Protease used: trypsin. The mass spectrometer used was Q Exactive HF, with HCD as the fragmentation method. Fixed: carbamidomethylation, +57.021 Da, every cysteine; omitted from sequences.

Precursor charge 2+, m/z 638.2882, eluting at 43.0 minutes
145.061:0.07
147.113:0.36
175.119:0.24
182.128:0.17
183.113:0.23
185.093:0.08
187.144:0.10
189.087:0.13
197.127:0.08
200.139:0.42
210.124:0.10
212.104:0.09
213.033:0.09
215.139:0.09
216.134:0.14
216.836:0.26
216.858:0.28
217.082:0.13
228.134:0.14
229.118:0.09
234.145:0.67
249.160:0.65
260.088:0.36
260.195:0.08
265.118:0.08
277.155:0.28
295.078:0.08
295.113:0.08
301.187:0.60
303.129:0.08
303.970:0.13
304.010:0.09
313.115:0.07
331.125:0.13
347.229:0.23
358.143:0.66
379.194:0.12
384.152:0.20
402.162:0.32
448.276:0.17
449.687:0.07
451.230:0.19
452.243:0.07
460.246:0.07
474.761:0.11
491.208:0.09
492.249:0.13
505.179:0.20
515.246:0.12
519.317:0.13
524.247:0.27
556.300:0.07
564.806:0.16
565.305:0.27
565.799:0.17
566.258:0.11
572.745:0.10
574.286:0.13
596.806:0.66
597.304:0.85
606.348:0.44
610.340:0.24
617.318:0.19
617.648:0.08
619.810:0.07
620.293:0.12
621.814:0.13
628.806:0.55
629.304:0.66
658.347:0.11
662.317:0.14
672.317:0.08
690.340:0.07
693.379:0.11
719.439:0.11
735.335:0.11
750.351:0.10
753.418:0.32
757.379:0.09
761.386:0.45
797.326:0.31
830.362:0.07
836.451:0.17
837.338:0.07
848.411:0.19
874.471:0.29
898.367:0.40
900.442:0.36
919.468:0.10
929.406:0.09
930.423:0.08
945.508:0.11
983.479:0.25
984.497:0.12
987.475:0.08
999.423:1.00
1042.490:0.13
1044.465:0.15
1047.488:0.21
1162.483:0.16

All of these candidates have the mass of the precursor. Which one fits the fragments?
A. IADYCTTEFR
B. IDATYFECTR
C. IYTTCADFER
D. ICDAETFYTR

C, sequence IYTTCADFER. Matched b and y ions: 3 for A, 3 for B, 9 for C and 3 for D.

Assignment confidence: 0.99
Fragment matches: y1 at 175.119 | y3 at 451.230 | y4 at 566.258 | y6 at 797.326 | y7 at 898.367 | y7++ at 449.687 | y8 at 999.423 | y9 at 1162.483 | b2 at 277.155 | y8-H2O++ at 491.208 | y9-H2O++ at 572.745 | a2 at 249.160
Probably mixed in: QVM[+15.9949]M[+15.9949]FSATLSK (2+, m/z 637.81): y1 at 147.113 | b2 at 228.134 | y2 at 234.145 | y3 at 347.229 | y4 at 448.276 | y5 at 519.317 | y6 at 606.348 | y7 at 753.418 | y9 at 1047.488